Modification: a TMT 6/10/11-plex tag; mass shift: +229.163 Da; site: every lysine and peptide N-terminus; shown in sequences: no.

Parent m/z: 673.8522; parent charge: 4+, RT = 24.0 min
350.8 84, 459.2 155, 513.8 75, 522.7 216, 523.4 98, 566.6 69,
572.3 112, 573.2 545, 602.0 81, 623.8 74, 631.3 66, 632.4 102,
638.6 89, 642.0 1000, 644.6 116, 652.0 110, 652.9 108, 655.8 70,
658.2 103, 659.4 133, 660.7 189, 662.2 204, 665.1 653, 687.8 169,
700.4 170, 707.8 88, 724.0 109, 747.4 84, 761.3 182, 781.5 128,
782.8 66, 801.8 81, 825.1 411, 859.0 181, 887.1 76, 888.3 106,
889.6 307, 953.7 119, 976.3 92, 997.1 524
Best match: TQIQSQESDLKSQEDDLNR (0.99)
PTMs: only the fixed ones; Cleavages seen: 11 of 18; Protein: Epidermal growth factor receptor substrate 15-like 1 (EPS15L1, Q9UBC2); Residues: 482-500; Species: Homo sapiens; Neutral mass: 2691.380 Da; Order not shown by the fragments: T1-Q2, L10-K11, S12-Q13, D15-R19
Assignments:
ion	m/z
y15^3	665.1
y15^2	997.1
y12^2	825.1
y13^2	889.6
y6	761.3
b11^2	859.0
b4	700.4
b2	459.2
y11^2	781.5
y14^2	953.7
b3	572.3
y10^2	724.0
y5	632.4
y8	976.3
y16^3	707.8
b9^2	623.8

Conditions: Derived from Homo sapiens. Enzyme: trypsin. Data were collected with CID fragmentation on Orbitrap Fusion Lumos. Low-resolution MS/MS; allow 0.5 m/z on fragment masses.